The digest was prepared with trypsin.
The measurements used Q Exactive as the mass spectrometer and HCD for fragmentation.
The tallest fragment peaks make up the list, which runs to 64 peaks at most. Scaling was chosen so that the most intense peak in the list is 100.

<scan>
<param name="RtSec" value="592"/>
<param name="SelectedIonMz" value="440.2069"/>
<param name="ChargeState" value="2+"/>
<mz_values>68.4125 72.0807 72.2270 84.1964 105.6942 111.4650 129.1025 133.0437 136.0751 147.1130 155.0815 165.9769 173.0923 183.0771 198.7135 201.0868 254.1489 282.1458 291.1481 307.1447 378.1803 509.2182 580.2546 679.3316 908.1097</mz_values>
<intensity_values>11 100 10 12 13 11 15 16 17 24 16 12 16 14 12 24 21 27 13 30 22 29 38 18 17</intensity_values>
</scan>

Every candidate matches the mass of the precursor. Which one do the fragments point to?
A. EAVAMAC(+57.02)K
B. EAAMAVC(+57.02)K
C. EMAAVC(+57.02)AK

Select A (EAVAMAC(+57.02)K). b and y ions matched in the spectrum: 7 for A, 4 for B and 2 for C.

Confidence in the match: confident, 99%
Ion assignments: y1 (147.1130) | y2 (307.1447) | y3 (378.1803) | y4 (509.2182) | y5 (580.2546) | y6 (679.3316) | b2 (201.0868) | y1-H2O (129.1025) | b2-H2O (183.0771) | b3-H2O (282.1458) | a2 (173.0923) | imm V (72.0807) | imm C(cam) (133.0437)